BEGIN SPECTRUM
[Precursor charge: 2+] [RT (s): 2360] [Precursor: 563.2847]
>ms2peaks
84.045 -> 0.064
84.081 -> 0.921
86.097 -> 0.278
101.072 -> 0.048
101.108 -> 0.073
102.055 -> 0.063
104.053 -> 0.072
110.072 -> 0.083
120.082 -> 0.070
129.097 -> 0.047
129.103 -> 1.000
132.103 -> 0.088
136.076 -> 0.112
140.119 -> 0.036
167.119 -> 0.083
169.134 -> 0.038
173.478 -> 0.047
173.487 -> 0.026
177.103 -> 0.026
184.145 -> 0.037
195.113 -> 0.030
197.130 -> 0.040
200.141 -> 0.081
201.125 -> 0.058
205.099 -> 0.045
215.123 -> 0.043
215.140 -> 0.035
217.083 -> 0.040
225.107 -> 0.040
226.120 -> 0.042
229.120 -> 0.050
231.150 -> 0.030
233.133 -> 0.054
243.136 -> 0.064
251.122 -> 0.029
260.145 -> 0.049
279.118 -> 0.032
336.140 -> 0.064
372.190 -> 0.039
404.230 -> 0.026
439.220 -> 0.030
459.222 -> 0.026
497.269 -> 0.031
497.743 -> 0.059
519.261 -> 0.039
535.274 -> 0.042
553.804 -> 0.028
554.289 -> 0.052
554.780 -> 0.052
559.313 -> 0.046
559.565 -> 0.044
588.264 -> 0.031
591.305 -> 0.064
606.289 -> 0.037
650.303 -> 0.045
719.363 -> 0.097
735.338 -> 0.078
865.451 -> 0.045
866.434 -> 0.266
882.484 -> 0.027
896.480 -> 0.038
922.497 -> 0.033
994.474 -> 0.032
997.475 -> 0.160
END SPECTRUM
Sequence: KMFGAKDSEL [0.99]
Mods: none
Chemical formula: C49H80N12O16S
Monoisotopic mass: 1124.5536 Da
Precursor error: +1.1 ppm
Matched intensity: 49%
Bonds covered: 5 of 9
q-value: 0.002
Precursor neutral mass: 1124.555 Da
Order not shown by the fragments: G4-A5, K6-E9
Ions assigned:
132.103: y1 +L
591.305: y5
719.363: y7 +GA
866.434: y8 +F
997.475: y9 +M
260.145: b2 +KM
535.274: b5 +FGA
994.474: b9
497.743: b9^2+
243.136: y2-18
101.108: a1
554.289: p-18^2+
554.780: p-17^2+
336.140: internal MFG
372.190: internal GAKD
404.230: internal FGAK
84.045: immonium E-18
84.081: immonium K-17
86.097: immonium L/I
102.055: immonium E
104.053: immonium M
120.082: immonium F

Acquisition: Sample organism: Homo sapiens. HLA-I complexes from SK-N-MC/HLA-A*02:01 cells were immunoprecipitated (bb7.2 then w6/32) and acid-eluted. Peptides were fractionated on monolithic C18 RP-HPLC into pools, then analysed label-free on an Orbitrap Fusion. Undigested sample; no protease applied. For these measurements the instrument was Orbitrap Fusion and fragmentation was done by HCD.